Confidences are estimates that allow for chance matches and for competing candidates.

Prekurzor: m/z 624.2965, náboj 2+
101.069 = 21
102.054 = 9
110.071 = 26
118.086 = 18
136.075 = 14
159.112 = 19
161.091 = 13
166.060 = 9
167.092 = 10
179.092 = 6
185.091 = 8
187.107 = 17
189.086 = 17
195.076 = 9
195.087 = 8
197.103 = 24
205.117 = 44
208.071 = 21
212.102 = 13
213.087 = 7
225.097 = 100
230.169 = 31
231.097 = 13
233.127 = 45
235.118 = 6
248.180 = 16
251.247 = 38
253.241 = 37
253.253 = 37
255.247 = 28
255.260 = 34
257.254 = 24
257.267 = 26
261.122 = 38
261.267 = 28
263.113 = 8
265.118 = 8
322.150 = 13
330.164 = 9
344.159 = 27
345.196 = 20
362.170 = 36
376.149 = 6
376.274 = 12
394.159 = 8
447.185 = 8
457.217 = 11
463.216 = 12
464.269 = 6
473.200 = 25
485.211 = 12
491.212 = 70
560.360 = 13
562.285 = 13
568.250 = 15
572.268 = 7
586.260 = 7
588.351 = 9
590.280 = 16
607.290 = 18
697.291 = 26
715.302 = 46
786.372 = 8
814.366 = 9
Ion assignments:
101.07,imm(Q)
102.05,imm(E)
110.07,imm(H)
118.09,y1
136.08,imm(Y)
187.11,y2-H2O
197.10,a2
205.12,y2
225.10,b2
322.15,b3
330.16,TEV internal
344.16,PYT-H2O internal
362.17,PYT internal
376.15,YTE-H2O internal
394.16,YTE internal
457.22,a4
485.21,b4
491.21,PYTE internal
568.25,b5-H2O
572.27,y10-NH3++
586.26,b5
590.28,PYTEV internal
697.29,b6-H2O
715.30,b6
786.37,a7
814.37,b7
Proposed sequence: SHPYTEVQTSV
Match confidence: high, 99%
Other contenders: nothing close
Elemental formula: C54H82N14O20 | Precursor mass error: -3.6 ppm | Matched intensity: 46% | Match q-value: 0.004 | Precursor neutral mass: 1246.578 Da | Stretches of unproven order: S1-H2, Q8-T9

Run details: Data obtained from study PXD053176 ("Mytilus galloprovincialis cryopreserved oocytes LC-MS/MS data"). Sample from Mytilus galloprovincialis. Conditions of this sample: material: oocytes; multiplexed conditions: seawater control, DMSO 1.5 M, ethylene glycol 1.5 M, each cryoprotectant with flash freezing or monitored slow freezing; fraction: 1. The digest was prepared with trypsin. Instrument: LTQ Orbitrap Elite.